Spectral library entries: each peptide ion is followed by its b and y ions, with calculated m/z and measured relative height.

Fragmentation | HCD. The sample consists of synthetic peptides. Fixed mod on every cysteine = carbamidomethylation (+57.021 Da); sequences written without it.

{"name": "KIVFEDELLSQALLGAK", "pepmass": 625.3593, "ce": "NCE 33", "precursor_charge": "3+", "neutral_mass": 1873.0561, "peaks": {"147.113": [11, "y1"], "218.150": [7, "y2"], "242.186": [3, "b2"], "275.171": [37, "y3"], "341.255": [11, "b3"], "350.721": [1, "y7++"], "388.255": [31, "y4"], "394.237": [3, "y8++"], "431.221": [2, "b7++"], "450.779": [1, "y9++"], "488.323": [4, "b4"], "501.340": [24, "y5"], "544.305": [1, "b9++"], "572.377": [50, "y6"], "587.821": [3, "b10++"], "617.366": [9, "b5"], "687.369": [3, "b12++"], "700.435": [27, "y7"], "732.393": [16, "b6"], "787.467": [100, "y8"], "800.453": [1, "b14++"], "861.435": [61, "b7"], "900.551": [28, "y9"], "974.519": [56, "b8"], "1013.635": [3, "y10"], "1087.603": [7, "b9"], "1174.635": [1, "b10"]}}

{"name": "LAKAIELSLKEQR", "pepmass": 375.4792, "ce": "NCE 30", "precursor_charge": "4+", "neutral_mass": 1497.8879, "peaks": {"175.119": [19, "y1"], "185.128": [37, "b2"], "254.149": [3, "y6+++"], "280.661": [32, "y4++"], "303.178": [62, "y2"], "313.223": [8, "b3"], "313.697": [3, "b6++"], "337.203": [27, "y5++"], "380.719": [86, "y6++"], "384.261": [24, "b4"], "432.220": [86, "y3"], "437.261": [61, "y7++"], "438.930": [25, "y11+++"], "442.266": [11, "b12+++"], "462.609": [16, "y12+++"], "497.345": [9, "b5"], "501.783": [42, "y8++"], "558.325": [32, "y9++"], "560.315": [100, "y4"], "593.843": [96, "y10++"], "626.387": [15, "b6"], "657.891": [9, "y11++"], "673.399": [35, "y5"], "760.431": [65, "y6"], "873.515": [23, "y7"], "1002.558": [28, "y8"]}}

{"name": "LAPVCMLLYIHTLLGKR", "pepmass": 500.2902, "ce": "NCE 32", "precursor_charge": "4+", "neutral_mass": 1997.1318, "peaks": {"175.119": [23, "y1"], "180.621": [2, "y3++"], "185.128": [35, "b2"], "275.508": [2, "y7+++"], "282.181": [3, "b3"], "344.229": [2, "y6++"], "360.235": [19, "y3"], "367.557": [10, "y9+++"], "381.250": [2, "b4"], "405.252": [6, "y10+++"], "412.759": [72, "y7++"], "469.301": [36, "y8++"], "473.319": [16, "y4"], "539.970": [7, "y13+++"], "541.280": [18, "b5"], "550.832": [100, "y9++"], "586.404": [22, "y5"], "605.344": [43, "y15+++"], "607.374": [96, "y10++"], "629.023": [3, "y16+++"], "663.916": [36, "y11++"], "672.321": [24, "b6"], "687.451": [61, "y6"], "729.437": [27, "y12++"], "785.405": [3, "b7"], "809.452": [56, "y13++"], "824.510": [56, "y7"], "858.986": [15, "y14++"], "937.594": [15, "y8"], "1100.657": [14, "y9"], "1213.742": [3, "y10"]}}